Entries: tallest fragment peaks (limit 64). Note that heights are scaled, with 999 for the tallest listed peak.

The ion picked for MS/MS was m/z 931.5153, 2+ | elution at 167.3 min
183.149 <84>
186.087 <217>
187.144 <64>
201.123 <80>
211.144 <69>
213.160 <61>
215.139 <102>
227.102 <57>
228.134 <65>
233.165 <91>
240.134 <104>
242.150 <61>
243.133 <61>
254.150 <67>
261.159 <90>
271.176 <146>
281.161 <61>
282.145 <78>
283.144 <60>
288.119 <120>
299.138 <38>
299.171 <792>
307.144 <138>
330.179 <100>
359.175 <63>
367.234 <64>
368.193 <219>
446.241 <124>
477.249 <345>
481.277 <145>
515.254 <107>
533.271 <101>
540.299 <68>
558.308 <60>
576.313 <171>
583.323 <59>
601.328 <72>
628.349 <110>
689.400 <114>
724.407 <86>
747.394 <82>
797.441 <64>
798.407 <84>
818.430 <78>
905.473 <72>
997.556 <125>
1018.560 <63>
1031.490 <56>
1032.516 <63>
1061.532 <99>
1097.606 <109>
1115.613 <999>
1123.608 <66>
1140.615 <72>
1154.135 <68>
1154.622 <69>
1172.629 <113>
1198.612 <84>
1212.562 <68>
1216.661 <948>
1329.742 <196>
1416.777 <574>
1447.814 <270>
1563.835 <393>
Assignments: y2 +C(cam)K (307.144), y4 +GL (477.249), y5 +V (576.313), y6 +L (689.400), y8 +SE (905.473), y9 +L (1018.560), y10 +P (1115.613), y10(2+) (558.308), y11 +T (1216.661), y12 +I (1329.742), y13 +S (1416.777), y14 +F (1563.835), b2 +NA (186.087), b3 +L (299.171), b4 +F (446.241), b5 +S (533.271), b7 +IT (747.394), y10-18 (1097.606), b3-18 (281.161), b3-17 (282.145), b5-18 (515.254), b6-18 (628.349), a3 (271.176), PL-28 internal (183.149), IT-28 internal (187.144), SI internal (201.123), PL internal (211.144), LV internal (213.160), IT internal (215.139), LF-28 internal (233.165), EL internal (243.133), LF internal (261.159), PLSEL internal (540.299)
Ranked matches: {"NALFSITPLSELVGLC(cam)K": "99%"}
Chemical formula: C84H140N20O25S | Mass error: +7.6 ppm | Taxon: Homo sapiens | Order not fixed by the main ion series: N1-A2, S10-E11, G14-L15, C16-K17

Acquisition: The sample was taken from Homo sapiens. Recorded for this sample: run type: fraction series; material: cell lysate tryptic digest; method: 2D SCX-RP UHPLC-MS/MS, long gradients; fraction: SCX 50 mM salt step. Fragmentation: HCD.